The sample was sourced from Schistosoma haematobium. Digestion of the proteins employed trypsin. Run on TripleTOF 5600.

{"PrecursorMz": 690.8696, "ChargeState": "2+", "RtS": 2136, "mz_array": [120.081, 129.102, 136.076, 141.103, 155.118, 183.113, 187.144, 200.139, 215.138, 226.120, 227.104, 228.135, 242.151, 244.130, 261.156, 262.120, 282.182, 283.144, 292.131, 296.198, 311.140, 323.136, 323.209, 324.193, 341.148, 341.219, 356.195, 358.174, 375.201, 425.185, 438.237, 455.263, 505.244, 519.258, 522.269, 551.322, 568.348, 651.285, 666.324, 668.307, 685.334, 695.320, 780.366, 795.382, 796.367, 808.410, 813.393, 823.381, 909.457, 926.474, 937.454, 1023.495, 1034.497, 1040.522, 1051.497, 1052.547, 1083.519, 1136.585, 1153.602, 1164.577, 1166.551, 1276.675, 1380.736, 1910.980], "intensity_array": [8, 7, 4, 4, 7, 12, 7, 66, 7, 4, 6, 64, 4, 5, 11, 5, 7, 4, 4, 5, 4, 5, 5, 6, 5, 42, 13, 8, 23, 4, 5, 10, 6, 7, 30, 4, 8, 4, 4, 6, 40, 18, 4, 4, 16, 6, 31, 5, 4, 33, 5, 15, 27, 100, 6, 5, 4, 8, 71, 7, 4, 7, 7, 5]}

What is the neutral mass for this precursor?
Taking the proton mass 1.00728 off the m/z and then multiplying by 2 gives 1379.725 Da.

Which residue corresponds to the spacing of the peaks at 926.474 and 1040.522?
The gap comes to 114.048. The residue that fits is asparagine (N), residue mass 114.043.

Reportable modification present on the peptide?
No reportable modification.

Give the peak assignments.
y_8 (1040.522); y_9 (1153.602); a_2 (200.139); b_2 (228.135); b_3 (341.219); y_5 (685.334); y_7 (926.474); y_6 (813.393); y_4 (522.269); y_3 (375.201); y_6-NH3 (796.367); y_8-NH3 (1023.495); internal-NLQ (356.195); y_2 (261.156); b_4 (455.263); y_3-NH3 (358.174); immonium F (120.081); y_9-NH3 (1136.585); b_5 (568.348); internal-NLQY (519.258); y_1-H2O (129.102); parent (1380.736); y_5-NH3 (668.307); b_3-NH3 (324.193); y_4-NH3 (505.244); b_4-NH3 (438.237); internal-FN (262.120); b_3-H2O (323.209); y_2-NH3 (244.130); immonium Y (136.076); internal-LQ (242.151); b_5-NH3 (551.322); internal-YF (311.140); y_7-NH3 (909.457); internal-YF-CO (283.144); internal-YFN (425.185); internal-QY (292.131)

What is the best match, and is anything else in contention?
NLINLQYFNNK
Confidence: confident